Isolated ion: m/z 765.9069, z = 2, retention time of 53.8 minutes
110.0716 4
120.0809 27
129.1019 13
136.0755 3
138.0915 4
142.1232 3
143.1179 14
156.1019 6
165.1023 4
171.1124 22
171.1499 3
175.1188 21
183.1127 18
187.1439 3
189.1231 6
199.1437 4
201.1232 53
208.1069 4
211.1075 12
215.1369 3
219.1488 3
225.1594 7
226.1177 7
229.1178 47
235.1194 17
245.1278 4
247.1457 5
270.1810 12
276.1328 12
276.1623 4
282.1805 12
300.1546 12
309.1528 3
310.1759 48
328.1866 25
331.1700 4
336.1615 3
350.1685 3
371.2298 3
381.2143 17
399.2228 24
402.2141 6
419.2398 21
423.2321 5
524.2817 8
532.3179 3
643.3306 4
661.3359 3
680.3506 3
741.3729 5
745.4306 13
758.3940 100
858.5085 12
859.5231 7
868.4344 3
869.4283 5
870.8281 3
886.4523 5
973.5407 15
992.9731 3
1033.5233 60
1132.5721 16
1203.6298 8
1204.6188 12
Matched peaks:
| m/z | ion |
|---|---|
| 175.12 | y_1 |
| 276.16 | y_2 |
| 423.23 | y_3 |
| 524.28 | y_4 |
| 661.34 | y_5 |
| 758.39 | y_6 |
| 886.45 | y_7 |
| 1033.52 | y_8 |
| 1203.63 | y_10 |
| 229.12 | b_2 |
| 328.19 | b_3 |
| 399.22 | b_4 |
| 643.33 | y_5-H2O |
| 741.37 | y_6-NH3 |
| 868.43 | y_7-H2O |
| 869.43 | y_7-NH3 |
| 211.11 | b_2-H2O |
| 310.18 | b_3-H2O |
| 381.21 | b_4-H2O |
| 201.12 | a_2 |
| 371.23 | a_4 |
| 143.12 | int VA-CO |
| 171.11 | int VA |
| 171.15 | int VV-CO |
| 199.14 | int VV |
| 219.15 | int VF-CO |
| 226.12 | int QP |
| 235.12 | int PH |
| 247.15 | int VF |
| 270.18 | int VVA |
| 276.13 | int FQ |
| 350.17 | int TFT |
| 110.07 | imm. H |
| 120.08 | imm. F |
Matches: {"EVVAVFQPHTFTR": "99%"}
Modified residues: none
Chemical formula: C71H107N19O19
Theoretical neutral mass: 1529.7991 Da
Precursor mass error: +0.1 ppm
Explained intensity: 72%
Backbone bonds with an ion: 11 of 12
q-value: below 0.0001
Taxon: Priestia megaterium

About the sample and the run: The sample analysed here came from Priestia megaterium NBRC 15308 = ATCC 14581. Sample conditions: strain: NBRC 15308 (ATCC 14581). Digestion enzyme: trypsin. MS/MS acquired on Q Exactive.